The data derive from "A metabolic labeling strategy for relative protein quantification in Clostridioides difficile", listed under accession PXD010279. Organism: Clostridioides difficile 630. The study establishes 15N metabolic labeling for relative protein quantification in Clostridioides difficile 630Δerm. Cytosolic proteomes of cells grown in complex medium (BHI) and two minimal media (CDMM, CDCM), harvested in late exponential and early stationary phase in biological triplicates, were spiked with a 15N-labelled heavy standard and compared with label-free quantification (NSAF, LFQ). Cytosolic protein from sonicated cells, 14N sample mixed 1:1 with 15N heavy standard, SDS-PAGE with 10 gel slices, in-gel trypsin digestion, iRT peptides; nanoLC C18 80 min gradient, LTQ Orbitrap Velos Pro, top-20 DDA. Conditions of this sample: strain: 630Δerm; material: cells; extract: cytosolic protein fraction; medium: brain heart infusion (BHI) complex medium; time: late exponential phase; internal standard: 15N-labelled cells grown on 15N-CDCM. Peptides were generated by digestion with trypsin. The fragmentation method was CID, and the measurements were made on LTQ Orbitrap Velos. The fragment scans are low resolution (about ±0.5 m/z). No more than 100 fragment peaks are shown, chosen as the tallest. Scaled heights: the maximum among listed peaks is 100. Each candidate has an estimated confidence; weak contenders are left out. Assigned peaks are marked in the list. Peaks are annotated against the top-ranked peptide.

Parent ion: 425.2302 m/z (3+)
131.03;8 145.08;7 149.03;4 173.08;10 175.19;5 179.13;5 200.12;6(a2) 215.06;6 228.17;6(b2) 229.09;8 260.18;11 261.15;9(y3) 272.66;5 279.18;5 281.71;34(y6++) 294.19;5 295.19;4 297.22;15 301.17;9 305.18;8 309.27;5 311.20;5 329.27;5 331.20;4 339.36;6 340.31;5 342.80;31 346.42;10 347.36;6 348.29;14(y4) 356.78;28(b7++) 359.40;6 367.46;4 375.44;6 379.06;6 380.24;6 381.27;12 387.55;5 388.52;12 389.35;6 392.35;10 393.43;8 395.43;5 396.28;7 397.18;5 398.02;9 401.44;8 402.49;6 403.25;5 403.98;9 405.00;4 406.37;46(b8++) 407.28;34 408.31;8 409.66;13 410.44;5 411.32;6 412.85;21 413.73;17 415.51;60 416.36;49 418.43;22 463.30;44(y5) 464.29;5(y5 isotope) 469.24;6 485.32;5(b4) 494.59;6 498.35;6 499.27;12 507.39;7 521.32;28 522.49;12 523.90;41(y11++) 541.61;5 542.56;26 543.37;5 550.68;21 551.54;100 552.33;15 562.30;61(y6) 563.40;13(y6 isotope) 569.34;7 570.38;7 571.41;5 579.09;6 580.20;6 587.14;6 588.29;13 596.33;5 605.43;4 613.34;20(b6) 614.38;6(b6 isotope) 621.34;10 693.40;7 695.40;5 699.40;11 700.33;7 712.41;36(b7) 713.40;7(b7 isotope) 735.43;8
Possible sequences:
#1 NLKEAGVVDSGGK [99%]
Formula: C53H92N16O20 | Monoisotopic mass: 1272.6674 Da | Precursor error: +1.1 ppm | Bond coverage: 7 of 12 | Protein match: Phosphatase (CD630_25610, Q182P9) | Residues: 177-189 | Measured neutral mass: 1272.669 Da